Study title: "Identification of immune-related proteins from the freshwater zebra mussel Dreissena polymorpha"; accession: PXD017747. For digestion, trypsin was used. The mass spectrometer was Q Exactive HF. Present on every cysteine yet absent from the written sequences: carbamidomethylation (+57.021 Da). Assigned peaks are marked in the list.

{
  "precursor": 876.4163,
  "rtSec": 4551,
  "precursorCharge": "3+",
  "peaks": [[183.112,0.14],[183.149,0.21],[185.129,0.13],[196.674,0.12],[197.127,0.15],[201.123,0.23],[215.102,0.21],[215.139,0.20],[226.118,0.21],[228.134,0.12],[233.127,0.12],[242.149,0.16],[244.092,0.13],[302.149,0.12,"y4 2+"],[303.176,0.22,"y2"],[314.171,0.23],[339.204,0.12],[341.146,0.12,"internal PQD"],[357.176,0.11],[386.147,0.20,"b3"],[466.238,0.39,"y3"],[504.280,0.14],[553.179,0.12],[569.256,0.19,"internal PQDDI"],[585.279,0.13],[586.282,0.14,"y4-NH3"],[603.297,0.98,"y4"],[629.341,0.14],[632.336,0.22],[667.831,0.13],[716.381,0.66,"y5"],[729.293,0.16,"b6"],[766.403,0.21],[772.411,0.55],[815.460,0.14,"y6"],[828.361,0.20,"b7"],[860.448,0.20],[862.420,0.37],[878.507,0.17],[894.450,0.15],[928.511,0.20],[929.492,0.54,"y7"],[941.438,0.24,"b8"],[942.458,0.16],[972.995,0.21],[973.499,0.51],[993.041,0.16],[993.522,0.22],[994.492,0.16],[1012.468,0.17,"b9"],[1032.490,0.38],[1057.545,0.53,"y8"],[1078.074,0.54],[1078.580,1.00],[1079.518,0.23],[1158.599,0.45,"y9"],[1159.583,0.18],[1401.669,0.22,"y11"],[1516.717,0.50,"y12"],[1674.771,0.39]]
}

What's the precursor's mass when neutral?
The m/z less the proton mass (1.00728), all multiplied by 3, is 2626.227 Da.

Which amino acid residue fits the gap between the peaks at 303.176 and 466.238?
Peak-to-peak difference 163.062; matches tyrosine (Y), residue mass 163.063.

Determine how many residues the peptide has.
Residues: 22.

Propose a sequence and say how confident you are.
* CPQDDIVLAVDNETQNVIHYQR | 0.90

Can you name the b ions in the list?
b3, b6, b7, b8 and b9.

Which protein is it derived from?
Translation initiation factor eIF2B subunit epsilon (DPMN_116604, A0A9D4KNB9), residues 172 to 193.

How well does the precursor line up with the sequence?
m/z calculated: 876.4221. Resulting error: -6.7 ppm.